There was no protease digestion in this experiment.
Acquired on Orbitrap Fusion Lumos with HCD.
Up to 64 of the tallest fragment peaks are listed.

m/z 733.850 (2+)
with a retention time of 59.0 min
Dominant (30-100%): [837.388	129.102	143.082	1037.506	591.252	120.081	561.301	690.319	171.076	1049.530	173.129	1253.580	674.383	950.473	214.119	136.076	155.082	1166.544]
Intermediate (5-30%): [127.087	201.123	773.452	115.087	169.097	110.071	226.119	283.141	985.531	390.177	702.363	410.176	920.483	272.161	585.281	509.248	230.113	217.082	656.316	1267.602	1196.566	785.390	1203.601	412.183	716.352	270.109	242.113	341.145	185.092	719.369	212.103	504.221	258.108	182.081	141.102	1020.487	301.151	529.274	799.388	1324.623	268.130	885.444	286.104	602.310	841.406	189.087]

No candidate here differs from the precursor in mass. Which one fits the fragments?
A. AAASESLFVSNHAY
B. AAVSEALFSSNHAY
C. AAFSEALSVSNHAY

The answer is A. Matched ions (b and y): 14 for A, 6 for B and 7 for C.

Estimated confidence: 99%
Ion assignments:
  110.071 H immonium
  115.087 a2
  120.081 F immonium
  136.076 Y immonium
  143.082 b2
  173.129 SL-28 internal
  182.081 y1
  189.087 SE-28 internal
  201.123 SL internal
  212.103 AAS-18 internal
  214.119 b3
  217.082 SE internal
  230.113 AAS internal
  283.141 b4-18
  301.151 b4
  390.177 y3
  410.176 SNHA internal
  412.183 b5-18
  504.221 y4
  591.252 y5
  690.319 y6
  837.388 y7
  950.473 y8
  1020.487 y9-17
  1037.506 y9
  1166.544 y10
  1196.566 b12-18
  1253.580 y11
  1267.602 b13-18
  1324.623 y12